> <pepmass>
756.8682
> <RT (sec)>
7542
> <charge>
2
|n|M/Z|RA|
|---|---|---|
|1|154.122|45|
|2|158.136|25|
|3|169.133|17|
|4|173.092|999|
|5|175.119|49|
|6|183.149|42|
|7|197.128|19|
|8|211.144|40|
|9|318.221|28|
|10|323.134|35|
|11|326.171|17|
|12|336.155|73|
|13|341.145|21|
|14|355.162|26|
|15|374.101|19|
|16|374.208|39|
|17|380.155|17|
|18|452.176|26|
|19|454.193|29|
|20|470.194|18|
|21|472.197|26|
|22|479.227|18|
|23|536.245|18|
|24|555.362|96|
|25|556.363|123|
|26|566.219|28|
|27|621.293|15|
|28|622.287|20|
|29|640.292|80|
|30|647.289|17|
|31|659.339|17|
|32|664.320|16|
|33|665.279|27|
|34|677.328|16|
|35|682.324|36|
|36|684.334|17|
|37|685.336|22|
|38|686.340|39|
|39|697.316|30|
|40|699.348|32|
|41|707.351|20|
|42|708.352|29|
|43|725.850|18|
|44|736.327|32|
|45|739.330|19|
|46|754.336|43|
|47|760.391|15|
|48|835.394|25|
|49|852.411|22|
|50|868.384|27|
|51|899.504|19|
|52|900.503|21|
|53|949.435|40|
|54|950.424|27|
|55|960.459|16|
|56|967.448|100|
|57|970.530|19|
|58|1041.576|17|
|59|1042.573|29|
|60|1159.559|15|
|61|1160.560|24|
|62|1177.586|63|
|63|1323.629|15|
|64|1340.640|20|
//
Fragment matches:
y2: 173.092
y3: 336.155
y9: 960.459
b8: 682.324
b9: 739.330
b10: 852.411
b11: 967.448
b13: 1177.586
b14: 1340.640
b6-NH3: 479.227
b7-NH3: 536.245
b8-NH3: 665.279
b10-NH3: 835.394
b11-H2O: 949.435
b11-NH3: 950.424
b13-H2O: 1159.559
b13-NH3: 1160.560
b14-NH3: 1323.629
PL-CO internal: 183.149
PL internal: 211.144
LDP internal: 326.171
PAGE internal: 355.162
PLY internal: 374.208
Best hit: VNGGPAGEGLDPLYPG
P(correct): 0.90
PTMs: none | Precursor mass error: -2.5 ppm | Matched intensity: 58% | Backbone bonds with an ion: 7 of 15 | Termini: one end was not made by the enzyme | Order not fixed by the main ion series: V1-G7, P12-L13, P15-G16

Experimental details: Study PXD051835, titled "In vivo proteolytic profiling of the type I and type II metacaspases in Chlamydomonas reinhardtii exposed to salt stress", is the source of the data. Sample origin: Chlamydomonas reinhardtii. Cell lysis, protein N-termini and lysines butyrylated with light (wild type) or heavy 13C4 (mutant) NHS-butyrate, 1:1 mixing, ArgC-like trypsin digestion, SCX N-terminal peptide enrichment, methionine oxidation; nanoLC C18, Q Exactive HF DDA top-8. The sample: material: cells; extract: N-terminal peptides enriched by strong cation exchange; mix: wild type (light label) and metacaspase mutant (heavy label). The protease here was trypsin. Fragment spectra were generated by HCD and measured on Q Exactive HF.